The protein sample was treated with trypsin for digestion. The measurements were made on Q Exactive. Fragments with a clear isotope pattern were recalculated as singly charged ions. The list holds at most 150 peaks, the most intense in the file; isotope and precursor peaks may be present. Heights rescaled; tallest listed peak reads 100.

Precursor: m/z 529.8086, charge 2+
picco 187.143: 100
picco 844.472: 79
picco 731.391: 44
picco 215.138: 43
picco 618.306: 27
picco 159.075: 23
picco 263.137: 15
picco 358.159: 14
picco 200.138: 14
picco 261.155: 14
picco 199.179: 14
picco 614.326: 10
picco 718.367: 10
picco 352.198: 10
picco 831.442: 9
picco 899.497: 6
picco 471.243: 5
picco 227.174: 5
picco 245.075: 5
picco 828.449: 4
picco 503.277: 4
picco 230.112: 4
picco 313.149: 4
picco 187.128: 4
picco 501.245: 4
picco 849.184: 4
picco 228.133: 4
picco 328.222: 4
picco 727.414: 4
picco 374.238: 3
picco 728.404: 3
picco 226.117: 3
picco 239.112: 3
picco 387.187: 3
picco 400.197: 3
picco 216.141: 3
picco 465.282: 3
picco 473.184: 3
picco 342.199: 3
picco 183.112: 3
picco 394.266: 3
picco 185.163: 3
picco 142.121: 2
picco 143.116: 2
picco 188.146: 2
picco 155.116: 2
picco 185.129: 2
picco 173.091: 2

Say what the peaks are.
- a2, 187.143
- a2 iso1, 188.146
- LL-CO internal, 199.179
- LN-CO internal, 200.138
- b2, 215.138
- b2 iso1, 216.141
- LL internal, 227.174
- LN internal, 228.133
- DE internal, 245.075
- y2, 261.155
- b3, 328.222
- LID internal, 342.199
- IDE internal, 358.159
- y3, 374.238
- LIDE internal, 471.243
- y4, 503.277
- y5, 618.306
- y6, 731.391
- y7, 844.472

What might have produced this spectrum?
  TLLIDELNK 99%

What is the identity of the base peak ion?
The annotation at m/z 187.143 is a2, which stands for the first 2 residues (TL), charge 1+, minus CO.

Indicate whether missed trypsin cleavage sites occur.
The peptide contains none.

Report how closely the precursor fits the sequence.
Referenced to the computed m/z of 529.8082, the error is +0.7 ppm.